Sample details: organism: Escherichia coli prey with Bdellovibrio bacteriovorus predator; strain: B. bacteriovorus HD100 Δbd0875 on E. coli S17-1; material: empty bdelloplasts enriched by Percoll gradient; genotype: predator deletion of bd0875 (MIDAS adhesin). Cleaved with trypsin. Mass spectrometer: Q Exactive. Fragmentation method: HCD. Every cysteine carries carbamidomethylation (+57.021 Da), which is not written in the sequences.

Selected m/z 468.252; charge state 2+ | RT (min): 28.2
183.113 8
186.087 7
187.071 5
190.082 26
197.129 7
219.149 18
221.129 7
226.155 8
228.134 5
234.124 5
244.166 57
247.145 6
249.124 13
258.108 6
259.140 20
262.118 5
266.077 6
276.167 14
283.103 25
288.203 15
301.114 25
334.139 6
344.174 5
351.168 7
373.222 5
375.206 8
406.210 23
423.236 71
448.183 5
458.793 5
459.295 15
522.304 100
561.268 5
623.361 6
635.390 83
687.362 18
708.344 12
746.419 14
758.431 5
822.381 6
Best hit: DGQLVFTR
Reliability: confident, 99%
Other possibilities: none close
Mods: none
Elemental formula: C41H66N12O13
Explained intensity: 63%
Bond coverage: 4 of 7
Neutral mass: 934.489 Da
Assignments:
ion	m/z
internal GQ	186.087
internal VF-CO	219.149
internal FT-CO	221.129
internal VF	247.145
internal FT	249.124
y2-NH3	259.140
y2	276.167
b3-H2O	283.103
b3	301.114
y6-H2O++	373.222
y3-NH3	406.210
y3	423.236
y4	522.304
y5	635.390
y6-NH3	746.419